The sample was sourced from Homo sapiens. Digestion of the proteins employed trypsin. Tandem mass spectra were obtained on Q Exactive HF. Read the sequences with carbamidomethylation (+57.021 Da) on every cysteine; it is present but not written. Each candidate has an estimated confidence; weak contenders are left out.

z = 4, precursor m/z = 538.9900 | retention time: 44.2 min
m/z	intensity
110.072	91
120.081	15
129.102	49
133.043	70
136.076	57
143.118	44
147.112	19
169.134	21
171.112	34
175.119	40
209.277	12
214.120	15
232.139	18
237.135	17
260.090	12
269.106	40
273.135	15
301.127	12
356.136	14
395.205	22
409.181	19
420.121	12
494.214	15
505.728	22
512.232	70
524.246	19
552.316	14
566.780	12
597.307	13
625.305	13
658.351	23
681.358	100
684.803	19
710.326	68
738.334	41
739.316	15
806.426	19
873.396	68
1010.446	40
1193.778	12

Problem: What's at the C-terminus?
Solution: That is arginine (R).

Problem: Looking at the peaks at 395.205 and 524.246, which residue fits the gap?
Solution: The gap comes to 129.041. The residue that fits is glutamate (E), residue mass 129.043.

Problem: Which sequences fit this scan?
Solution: MHSVGICGSDVHYWEYGR (confident)

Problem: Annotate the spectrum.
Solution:
110.072 imm. H
133.043 imm. C(cam)
136.076 imm. Y
143.118 internal-GI-CO
171.112 internal-GI
175.119 y1
232.139 y2
237.135 internal-VH
260.090 internal-GSD
269.106 b2
273.135 internal-HY-CO
301.127 internal-HY
356.136 b3
395.205 y3
420.121 internal-CGSD
494.214 b5-H2O
505.728 y7^2
512.232 b5
524.246 y4
625.305 b6
684.803 y11^2
710.326 y5
873.396 y6
1010.446 y7

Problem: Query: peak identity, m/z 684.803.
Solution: m/z 684.803 is identified as y11^2, representing the last 11 residues (GSDVHYWEYGR), charge 2+.

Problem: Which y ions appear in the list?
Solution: y1, y2, y3, y4, y5, y6, y7 and y11.

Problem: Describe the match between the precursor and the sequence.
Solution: The computed m/z is 538.9886; the error is therefore +2.5 ppm.

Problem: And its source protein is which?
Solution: Sorbitol dehydrogenase (SORD, Q00796), residues 39 to 56.